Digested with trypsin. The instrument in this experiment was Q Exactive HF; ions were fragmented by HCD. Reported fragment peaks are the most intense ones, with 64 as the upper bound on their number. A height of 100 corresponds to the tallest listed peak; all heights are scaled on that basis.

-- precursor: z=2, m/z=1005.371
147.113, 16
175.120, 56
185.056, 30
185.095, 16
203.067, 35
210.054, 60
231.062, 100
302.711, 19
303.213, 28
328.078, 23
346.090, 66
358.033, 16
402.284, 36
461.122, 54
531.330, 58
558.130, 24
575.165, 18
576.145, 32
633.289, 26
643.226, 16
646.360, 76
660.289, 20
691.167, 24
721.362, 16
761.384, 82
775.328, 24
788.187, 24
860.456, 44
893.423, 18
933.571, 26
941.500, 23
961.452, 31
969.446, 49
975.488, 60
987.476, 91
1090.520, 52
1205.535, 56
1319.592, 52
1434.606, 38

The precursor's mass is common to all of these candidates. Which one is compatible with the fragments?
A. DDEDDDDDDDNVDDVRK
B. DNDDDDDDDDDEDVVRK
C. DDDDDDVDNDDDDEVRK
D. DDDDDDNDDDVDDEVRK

D
Number of matched b and y ions: 4 for A, 8 for B, 15 for C and 19 for D.

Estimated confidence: firm
Assigned peaks:
147.113 → y1
203.067 → a2
231.062 → b2
303.213 → y2
328.078 → b3-H2O
346.090 → b3
402.284 → y3
461.122 → b4
531.330 → y4
558.130 → b5-H2O
576.145 → b5
646.360 → y5
660.289 → y11++
691.167 → b6
761.384 → y6
775.328 → y13++
788.187 → b7-NH3
860.456 → y7
975.488 → y8
1090.520 → y9
1205.535 → y10
1319.592 → y11
1434.606 → y12